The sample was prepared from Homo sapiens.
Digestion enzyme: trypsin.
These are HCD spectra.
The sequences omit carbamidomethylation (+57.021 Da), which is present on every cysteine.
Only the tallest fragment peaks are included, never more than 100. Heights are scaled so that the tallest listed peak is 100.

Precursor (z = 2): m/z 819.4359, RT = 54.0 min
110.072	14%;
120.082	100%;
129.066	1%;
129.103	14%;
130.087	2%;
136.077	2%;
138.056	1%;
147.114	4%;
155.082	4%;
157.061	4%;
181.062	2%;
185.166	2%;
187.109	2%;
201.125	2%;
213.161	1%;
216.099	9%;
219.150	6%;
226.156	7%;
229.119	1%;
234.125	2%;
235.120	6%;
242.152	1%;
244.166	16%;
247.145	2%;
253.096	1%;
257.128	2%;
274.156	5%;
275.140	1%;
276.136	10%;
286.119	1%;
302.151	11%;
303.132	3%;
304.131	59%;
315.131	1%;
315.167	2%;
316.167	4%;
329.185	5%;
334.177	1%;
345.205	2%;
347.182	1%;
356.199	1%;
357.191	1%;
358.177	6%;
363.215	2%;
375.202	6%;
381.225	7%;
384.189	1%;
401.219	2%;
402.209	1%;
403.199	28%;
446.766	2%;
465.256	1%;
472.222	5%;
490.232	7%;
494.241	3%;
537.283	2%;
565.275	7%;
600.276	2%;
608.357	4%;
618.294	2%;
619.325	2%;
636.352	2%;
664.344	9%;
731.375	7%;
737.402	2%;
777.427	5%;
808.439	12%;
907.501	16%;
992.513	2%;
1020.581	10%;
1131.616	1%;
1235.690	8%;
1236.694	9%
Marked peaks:
  120.082 imm. F
  304.131 b2
  403.199 b3
  907.501 y8
  244.166 y2
  129.103 y1-H2O
  110.072 imm. H
  808.439 y7
  1020.581 y9
  276.136 a2
  216.099 int(SQ)
  1236.694 y11 iso1
  1235.690 y11
  381.225 y3
  731.375 b6
  490.232 b4
  226.156 y2-H2O
  219.150 int(FV-CO)
  235.120 int(HP)
  375.202 a3
  329.185 int(SQI)
  472.222 b4-H2O
  316.167 int(FVS-H2O)
  608.357 y5
  157.061 b1
  147.114 y1
  494.241 int(ENLH)
  315.167 int(VSQ)
  247.145 int(FV)
  130.087 y1-NH3
  737.402 y6
  363.215 y3-H2O
  185.166 int(IV-CO)
  618.294 b5
  187.109 int(VS)
  600.276 b5-H2O
  334.177 int(FVS)
  1131.616 y10-NH3
  242.152 int(QI)
  213.161 int(IV)
  315.131 int(AEN)
  129.066 a1
  286.119 b2-H2O
Possible peptides: {"[Acetyl]-NFVSQIVAENLHPK": 0.99}
Mods: acetylation on the N-terminus
Explained intensity: 83%
Cleavages seen: 12 of 13
Source protein: Torsin-1B (TOR1B, O14657)
Position in protein: 116-129
Species: Homo sapiens
Stretches of unproven order: N10-L11